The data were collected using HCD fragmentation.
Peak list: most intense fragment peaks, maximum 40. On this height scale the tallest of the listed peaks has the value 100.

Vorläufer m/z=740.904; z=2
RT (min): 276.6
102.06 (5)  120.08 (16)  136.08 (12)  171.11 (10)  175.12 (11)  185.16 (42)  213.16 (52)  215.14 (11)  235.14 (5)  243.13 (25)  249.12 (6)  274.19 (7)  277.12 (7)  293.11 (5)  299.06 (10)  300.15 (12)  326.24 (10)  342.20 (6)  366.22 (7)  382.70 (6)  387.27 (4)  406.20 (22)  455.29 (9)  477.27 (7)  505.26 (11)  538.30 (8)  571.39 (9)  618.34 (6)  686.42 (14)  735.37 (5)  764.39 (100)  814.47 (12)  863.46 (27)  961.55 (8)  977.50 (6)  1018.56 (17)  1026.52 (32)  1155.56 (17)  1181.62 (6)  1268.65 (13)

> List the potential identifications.
  LVLEYVPETVYR	very high

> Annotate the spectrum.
[(175.12, "y1 +R"), (538.30, "y4 +TVY"), (764.39, "y6 +PE"), (382.70, "y6++"), (863.46, "y7 +V"), (1026.52, "y8 +Y"), (1155.56, "y9 +E"), (1268.65, "y10 +L"), (213.16, "b2 +LV"), (326.24, "b3 +L"), (455.29, "b4 +E"), (618.34, "b5 +Y"), (814.47, "b7 +VP"), (185.16, "a2"), (215.14, "LE-CO internal"), (243.13, "LE internal"), (293.11, "EY internal"), (342.20, "VLE internal"), (406.20, "LEY internal"), (505.26, "VLEY internal"), (102.06, "Imm-E"), (136.08, "Imm-Y")]

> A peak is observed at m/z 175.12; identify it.
m/z 175.12 represents y1, namely the last residue (R), charge 1+.

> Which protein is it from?
Glycogen synthase kinase-3 alpha (GSK3A, P49840), residues 193 to 204.

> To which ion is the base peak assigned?
The annotation at m/z 764.39 is y6, which stands for the last 6 residues (PETVYR), charge 1+.